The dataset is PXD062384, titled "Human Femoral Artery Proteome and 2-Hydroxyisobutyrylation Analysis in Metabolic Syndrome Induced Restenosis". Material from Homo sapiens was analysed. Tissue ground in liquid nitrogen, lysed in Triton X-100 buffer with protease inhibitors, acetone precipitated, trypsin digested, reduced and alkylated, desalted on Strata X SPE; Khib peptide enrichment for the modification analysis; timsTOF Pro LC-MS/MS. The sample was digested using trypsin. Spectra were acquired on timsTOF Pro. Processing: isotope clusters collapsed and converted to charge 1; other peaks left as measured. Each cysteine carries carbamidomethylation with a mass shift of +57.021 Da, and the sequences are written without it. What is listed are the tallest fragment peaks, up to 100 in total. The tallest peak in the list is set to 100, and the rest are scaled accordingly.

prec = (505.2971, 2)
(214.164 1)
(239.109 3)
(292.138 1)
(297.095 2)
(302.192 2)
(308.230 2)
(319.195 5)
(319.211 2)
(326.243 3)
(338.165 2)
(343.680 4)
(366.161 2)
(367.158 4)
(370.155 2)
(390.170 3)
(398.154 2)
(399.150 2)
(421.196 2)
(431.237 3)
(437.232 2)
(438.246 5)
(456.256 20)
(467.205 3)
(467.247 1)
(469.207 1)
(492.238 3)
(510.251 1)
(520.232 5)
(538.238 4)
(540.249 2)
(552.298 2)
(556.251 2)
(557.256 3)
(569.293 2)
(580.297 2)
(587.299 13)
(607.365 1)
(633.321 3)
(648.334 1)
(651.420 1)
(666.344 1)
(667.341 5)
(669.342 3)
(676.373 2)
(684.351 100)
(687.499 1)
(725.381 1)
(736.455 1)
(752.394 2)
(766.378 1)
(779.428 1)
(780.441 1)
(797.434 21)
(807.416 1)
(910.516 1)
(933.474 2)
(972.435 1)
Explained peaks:
319.195: y3 +TAK
456.256: y4 +H
587.299: y5 +M
684.351: y6 +P
797.434: y7 +I
910.516: y8 +L
326.243: b3 +VLI
438.246: y4-H2O
569.293: y5-H2O
666.344: y6-H2O
779.428: y7-H2O
308.230: b3-H2O
366.161: PMH internal
370.155: MHT internal
467.205: PMHT internal
Putative IDs:
- VLIPMHTAK, high, 99%
Calculated monoisotopic mass: 1008.5790 Da
Mass error: +0.6 ppm
Backbone bonds with an ion: 6 of 8
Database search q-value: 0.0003
Protein: Serine/threonine-protein phosphatase 2A 56 kDa regulatory subunit alpha isoform (PPP2R5A, Q15172)
Precursor neutral mass: 1008.580 Da
Order not fixed by the main ion series: T7-K9